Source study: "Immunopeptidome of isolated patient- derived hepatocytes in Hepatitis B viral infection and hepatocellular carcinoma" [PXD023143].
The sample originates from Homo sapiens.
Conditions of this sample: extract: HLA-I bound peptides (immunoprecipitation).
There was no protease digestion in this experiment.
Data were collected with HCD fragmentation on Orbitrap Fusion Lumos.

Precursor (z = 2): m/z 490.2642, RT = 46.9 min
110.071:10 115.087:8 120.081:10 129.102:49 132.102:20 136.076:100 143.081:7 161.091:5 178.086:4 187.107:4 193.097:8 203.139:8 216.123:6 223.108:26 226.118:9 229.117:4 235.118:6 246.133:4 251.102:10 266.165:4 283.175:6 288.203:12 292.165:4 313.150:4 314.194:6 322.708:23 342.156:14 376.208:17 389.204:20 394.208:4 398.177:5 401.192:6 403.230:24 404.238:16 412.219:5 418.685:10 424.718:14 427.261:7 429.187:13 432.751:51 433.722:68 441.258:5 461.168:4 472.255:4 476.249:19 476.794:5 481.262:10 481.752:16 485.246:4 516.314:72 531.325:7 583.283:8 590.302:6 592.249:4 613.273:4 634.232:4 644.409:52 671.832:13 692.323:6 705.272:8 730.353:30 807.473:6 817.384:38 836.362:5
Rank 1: DGYKLDRI - 0.99
PTMs: none | Molecular formula: C43H70N12O14 | Precursor error: +0.4 ppm | Bonds covered: 7 of 7 | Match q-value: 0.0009 | Species: Homo sapiens
Assignments:
y1: 132.102
Imm-Y: 136.076
int LD: 229.117
y2: 288.203
int YK: 292.165
y5-NH3++: 314.194
y5++: 322.708
y3: 403.230
y6++: 404.238
b7++: 424.718
y7++: 432.751
precursor-H2O++: 481.262
precursor-NH3++: 481.752
y4: 516.314
y5: 644.409
b6: 692.323
y6: 807.473